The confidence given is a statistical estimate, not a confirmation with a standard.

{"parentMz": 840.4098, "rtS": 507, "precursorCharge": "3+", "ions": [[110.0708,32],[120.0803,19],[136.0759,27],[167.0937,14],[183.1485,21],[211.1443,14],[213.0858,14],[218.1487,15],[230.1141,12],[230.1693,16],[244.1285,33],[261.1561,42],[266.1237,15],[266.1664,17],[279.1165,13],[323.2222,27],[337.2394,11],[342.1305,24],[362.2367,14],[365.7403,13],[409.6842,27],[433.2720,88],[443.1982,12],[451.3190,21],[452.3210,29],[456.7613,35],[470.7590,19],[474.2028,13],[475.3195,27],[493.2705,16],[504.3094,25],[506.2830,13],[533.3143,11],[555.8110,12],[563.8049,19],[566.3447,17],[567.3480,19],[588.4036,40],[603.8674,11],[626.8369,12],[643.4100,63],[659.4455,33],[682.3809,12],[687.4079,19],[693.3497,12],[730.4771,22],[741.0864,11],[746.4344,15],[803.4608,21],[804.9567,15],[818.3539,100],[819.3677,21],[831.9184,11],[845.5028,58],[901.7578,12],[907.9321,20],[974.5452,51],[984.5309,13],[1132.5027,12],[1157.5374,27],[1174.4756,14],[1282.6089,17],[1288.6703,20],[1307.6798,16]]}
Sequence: [TMTpro]-QPLPDEFGSSPLEPGAC[Carbamidomethyl]NGSR
Certainty: fairly confident
PTMs: a TMTpro tag on the N-terminus and carbamidomethylation on C17
Calculated mass: 2518.2083 Da
Bond coverage: 6 of 20
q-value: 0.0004
Measured neutral mass: 2518.208 Da
Interpreted peaks: 120.08 immonium F; 342.13 internal-PDE; 409.68 y8++; 433.27 b1+; 474.20 y9++; 643.41 b3+; 818.35 y8+; 984.53 b6+; 1157.54 y11+

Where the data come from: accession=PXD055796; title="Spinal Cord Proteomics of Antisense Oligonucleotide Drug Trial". Source organism: Homo sapiens. The protease used was trypsin. Data were collected with HCD fragmentation on Orbitrap Astral.